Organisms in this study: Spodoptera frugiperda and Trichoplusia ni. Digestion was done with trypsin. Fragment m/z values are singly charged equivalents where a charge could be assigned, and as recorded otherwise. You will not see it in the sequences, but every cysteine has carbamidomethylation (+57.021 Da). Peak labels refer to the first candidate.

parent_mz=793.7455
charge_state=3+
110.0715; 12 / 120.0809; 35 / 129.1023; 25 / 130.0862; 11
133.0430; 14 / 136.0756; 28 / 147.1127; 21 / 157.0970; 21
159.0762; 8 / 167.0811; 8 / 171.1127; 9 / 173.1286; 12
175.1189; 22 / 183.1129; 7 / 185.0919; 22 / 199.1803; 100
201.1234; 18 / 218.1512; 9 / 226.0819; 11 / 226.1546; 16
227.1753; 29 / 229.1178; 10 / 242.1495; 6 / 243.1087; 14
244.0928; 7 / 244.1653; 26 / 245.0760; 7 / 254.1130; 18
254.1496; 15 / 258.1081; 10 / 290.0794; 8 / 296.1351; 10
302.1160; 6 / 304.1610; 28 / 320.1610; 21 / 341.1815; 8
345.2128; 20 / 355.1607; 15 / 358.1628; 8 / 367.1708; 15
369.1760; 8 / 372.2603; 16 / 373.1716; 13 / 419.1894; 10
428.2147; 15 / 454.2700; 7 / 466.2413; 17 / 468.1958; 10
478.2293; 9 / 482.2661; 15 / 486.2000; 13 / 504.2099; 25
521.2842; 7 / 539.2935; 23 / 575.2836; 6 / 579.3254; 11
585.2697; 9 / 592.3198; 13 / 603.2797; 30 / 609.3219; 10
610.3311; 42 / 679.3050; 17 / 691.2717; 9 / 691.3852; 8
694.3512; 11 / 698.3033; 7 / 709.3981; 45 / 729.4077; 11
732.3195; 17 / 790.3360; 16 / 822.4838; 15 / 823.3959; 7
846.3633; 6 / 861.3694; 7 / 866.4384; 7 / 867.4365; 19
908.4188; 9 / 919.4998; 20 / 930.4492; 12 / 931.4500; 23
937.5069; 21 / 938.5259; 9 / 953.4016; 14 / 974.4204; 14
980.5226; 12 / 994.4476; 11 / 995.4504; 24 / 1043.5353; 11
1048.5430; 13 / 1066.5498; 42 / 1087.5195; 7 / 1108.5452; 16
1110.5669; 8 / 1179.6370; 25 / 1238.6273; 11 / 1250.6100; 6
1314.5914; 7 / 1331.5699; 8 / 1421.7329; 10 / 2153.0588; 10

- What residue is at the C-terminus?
  Lysine [K].

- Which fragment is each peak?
  110.0715 imm. H, 129.1023 y1-H2O, 130.0862 y1-NH3, 147.1127 y1, 199.1803 a2, 226.1546 y2-H2O, 227.1753 b2, 244.1653 y2, 296.1351 int. GHT, 345.2128 y3, 358.1628 int. LED, 367.1708 int. AGHT, 373.1716 int. PSST, 504.2099 int. PSSTM, 521.2842 y5-H2O, 539.2935 y5, 592.3198 y6-H2O, 603.2797 int. PSSTMV, 610.3311 y6, 691.3852 y7-H2O, 709.3981 y7, 822.4838 y8, 919.4998 y9-H2O, 937.5069 y9, 1048.5430 y10-H2O, 1066.5498 y10, 1108.5452 b21-NH3²⁺, 1179.6370 y11, 1421.7329 y13, 2153.0588 y20

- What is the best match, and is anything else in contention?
  LLPSSTMVENQLEDIVAGHTPK
Estimated confidence: confident